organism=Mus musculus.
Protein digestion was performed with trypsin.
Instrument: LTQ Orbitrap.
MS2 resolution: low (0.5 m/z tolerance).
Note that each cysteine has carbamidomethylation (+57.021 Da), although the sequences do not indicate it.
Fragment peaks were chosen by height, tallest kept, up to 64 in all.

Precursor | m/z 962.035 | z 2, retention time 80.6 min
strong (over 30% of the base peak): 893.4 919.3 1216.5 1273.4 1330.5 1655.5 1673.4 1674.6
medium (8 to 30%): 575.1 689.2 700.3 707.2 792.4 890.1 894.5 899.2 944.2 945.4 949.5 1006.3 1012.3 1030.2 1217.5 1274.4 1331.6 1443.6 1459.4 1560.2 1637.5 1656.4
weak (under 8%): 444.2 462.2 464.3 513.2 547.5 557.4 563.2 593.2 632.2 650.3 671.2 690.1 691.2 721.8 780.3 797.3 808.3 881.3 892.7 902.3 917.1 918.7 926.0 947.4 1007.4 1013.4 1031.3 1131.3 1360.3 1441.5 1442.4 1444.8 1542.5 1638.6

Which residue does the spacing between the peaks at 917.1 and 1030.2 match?
Spacing 113.1 -> leucine or isoleucine (L/I), residue mass 113.1.

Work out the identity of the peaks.
y5 at 563.2 | y7 +TQ at 792.4 | y8 +T at 893.4 | y9 +I at 1006.3 | y11 +PI at 1216.5 | y12 +G at 1273.4 | y13 +G at 1330.5 | y14 +L at 1443.6 | y16^2 +GD at 808.3 | y17^2 +Y at 890.1 | b6 at 593.2 | b8 +GG at 707.2 | b10 +PI at 917.1 | b11 +I at 1030.2 | b12 +T at 1131.3 | b14 +TQ at 1360.3 | b15 +V at 1459.4 | b17 +TI at 1673.4 | b6-H2O at 575.1 | b7-H2O at 632.2 | b8-H2O at 689.2 | b10-H2O at 899.2 | b11-H2O at 1012.3 | b15-H2O at 1441.5 | b15-NH3 at 1442.4 | b16-H2O at 1542.5 | b17-H2O at 1655.5 | b8-H2O isotope at 690.1 | y8 isotope at 894.5 | y9 isotope at 1007.4 | b11-H2O isotope at 1013.4 | b11 isotope at 1031.3 | y11 isotope at 1217.5 | y12 isotope at 1274.4 | y13 isotope at 1331.6 | b17-H2O isotope at 1656.4 | b17 isotope at 1674.6

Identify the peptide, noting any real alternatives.
GSYGDLGGPIITTQVTIPK[+6.0201]
Estimated probability: 99%

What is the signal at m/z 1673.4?
Peak at m/z 1673.4, assigned b17: the first 17 residues (GSYGDLGGPIITTQVTI), charge 1+.